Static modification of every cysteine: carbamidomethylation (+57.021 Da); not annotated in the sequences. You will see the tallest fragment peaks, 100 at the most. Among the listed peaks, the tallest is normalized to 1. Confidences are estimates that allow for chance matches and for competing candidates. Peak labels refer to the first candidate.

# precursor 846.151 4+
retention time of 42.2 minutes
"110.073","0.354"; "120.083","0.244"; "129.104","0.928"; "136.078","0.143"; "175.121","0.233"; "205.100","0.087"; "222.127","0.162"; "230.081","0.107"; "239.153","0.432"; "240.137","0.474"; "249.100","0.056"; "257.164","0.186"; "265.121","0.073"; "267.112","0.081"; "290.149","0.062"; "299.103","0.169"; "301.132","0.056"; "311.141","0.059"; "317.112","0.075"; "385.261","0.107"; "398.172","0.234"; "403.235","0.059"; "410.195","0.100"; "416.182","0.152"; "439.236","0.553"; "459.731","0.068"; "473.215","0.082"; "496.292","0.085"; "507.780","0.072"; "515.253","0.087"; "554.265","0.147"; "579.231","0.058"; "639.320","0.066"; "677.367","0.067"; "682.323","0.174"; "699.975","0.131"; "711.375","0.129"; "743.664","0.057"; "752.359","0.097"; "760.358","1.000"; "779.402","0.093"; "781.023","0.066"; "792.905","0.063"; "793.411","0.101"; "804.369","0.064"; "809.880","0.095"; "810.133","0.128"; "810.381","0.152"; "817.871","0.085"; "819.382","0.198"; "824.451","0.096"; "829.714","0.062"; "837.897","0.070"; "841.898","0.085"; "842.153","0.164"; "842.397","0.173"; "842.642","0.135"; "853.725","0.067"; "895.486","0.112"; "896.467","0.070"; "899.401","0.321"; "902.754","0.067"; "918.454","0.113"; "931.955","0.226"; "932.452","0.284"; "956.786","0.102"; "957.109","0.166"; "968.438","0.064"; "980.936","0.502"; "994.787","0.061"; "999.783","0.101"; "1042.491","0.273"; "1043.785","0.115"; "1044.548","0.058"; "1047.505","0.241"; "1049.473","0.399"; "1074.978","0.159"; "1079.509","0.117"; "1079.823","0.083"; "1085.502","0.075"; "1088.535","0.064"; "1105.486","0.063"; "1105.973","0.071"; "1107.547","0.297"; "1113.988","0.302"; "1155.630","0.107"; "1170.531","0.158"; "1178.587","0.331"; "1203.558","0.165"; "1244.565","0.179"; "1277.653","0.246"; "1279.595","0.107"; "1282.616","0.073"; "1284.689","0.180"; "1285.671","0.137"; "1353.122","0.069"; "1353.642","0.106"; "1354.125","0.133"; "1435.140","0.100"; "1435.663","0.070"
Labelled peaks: 175.121 [y(1)]; 439.236 [y(3)]; 554.265 [y(4)]; 682.323 [y(5)]; 819.382 [y(6)]; 410.195 [y(6)++]; 918.454 [y(7)]; 459.731 [y(7)++]; 1047.505 [y(8)]; 760.358 [y(12)++]; 817.871 [y(13)++]; 899.401 [y(14)++]; 980.936 [y(15)++]; 1049.473 [y(16)++]; 699.975 [y(16)+++]; 1113.988 [y(17)++]; 1170.531 [y(18)++]; 829.714 [y(19)+++]; 1279.595 [y(20)++]; 1353.122 [y(21)++]; 999.783 [y(23)+++]; 1042.491 [y(24)+++]; 257.164 [b(2)]; 385.261 [b(3)]; 677.367 [b(5)]; 895.486 [b(7)]; 1155.630 [b(9)]; 1284.689 [b(10)]; 711.375 [b(11)++]; 792.905 [b(12)++]; 931.955 [b(14)++]; 515.253 [y(8)-H2O++]; 1105.486 [y(17)-NH3++]; 239.153 [b(2)-H2O]; 240.137 [b(2)-NH3]; 496.292 [b(4)-H2O]; 841.898 [p-NH3++++]; 230.081 [internal ND]; 249.100 [internal EH-H2O]; 265.121 [internal TY]; 267.112 [internal EH]; 301.132 [internal HY]; 311.141 [internal YF]; 473.215 [internal DSRN]; 579.231 [internal HYYD]; 110.073 [Imm-H]; 120.083 [Imm-F]; 136.078 [Imm-Y]; 793.411 [b(12)++ iso1]; 842.153 [p-NH3++++ iso1]; 842.397 [p-NH3++++ iso2]; 842.642 [p-NH3++++ iso3]; 932.452 [b(14)++ iso1]
Candidate sequences: {"KQKEYFAFIEHYYDSRNDEVHQDTYR": 0.99}
Mods: none; Elemental formula: C152H213N41O48; Cleavages seen: 19 of 25; Source protein: TBC1 domain family member 22A (TBC1D22A, Q8WUA7); Location: 253-278; Protein's organism: Homo sapiens

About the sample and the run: This one is from Homo sapiens. Enzymatic digestion was performed using trypsin. Fragmentation was done with HCD.